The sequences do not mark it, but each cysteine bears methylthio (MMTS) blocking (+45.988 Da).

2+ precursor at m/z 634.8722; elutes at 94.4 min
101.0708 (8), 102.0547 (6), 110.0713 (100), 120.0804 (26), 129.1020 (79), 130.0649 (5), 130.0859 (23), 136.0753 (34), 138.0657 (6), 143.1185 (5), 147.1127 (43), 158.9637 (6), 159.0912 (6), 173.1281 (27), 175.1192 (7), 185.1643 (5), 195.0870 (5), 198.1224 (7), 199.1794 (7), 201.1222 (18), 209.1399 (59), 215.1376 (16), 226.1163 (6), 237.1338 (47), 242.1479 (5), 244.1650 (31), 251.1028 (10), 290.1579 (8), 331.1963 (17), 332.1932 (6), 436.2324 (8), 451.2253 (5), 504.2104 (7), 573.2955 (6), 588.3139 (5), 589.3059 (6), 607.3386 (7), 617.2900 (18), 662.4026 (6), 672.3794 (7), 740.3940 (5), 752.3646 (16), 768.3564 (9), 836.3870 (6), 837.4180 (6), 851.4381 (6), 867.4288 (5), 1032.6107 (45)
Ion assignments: y1 = 147.1127, y2 = 244.1650, y3 = 331.1963, y5 = 607.3386, y9 = 1032.6107, b2 = 237.1338, b4 = 436.2324, b6 = 662.4026, y1-H2O = 129.1020, y1-NH3 = 130.0859, b3-H2O = 290.1579, a2 = 209.1399, internal-QL = 242.1479, internal-YS = 251.1028, Imm-Q = 101.0708, Imm-H = 110.0713, Imm-Y = 136.0753
Proposed sequence: HVAQLLLYSPK [secure, 99%]
Molecular formula: C60H97N15O15
Intensity explained: 66%
Protein match: mRNA-capping enzyme subunit beta (CET1, O13297)
Position in protein: 411-421
Taxon: Saccharomyces cerevisiae
Measured neutral mass: 1267.730 Da
Stretches of unproven order: H1-V2, A3-Q4, L7-Y8

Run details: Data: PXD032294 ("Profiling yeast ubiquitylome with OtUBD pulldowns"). Species sampled: Saccharomyces cerevisiae. Sample details: material: whole cell lysate, affinity pulldown eluate; medium: YPD; time: mid-exponential phase. Protease used: trypsin. The instrument used was Q Exactive.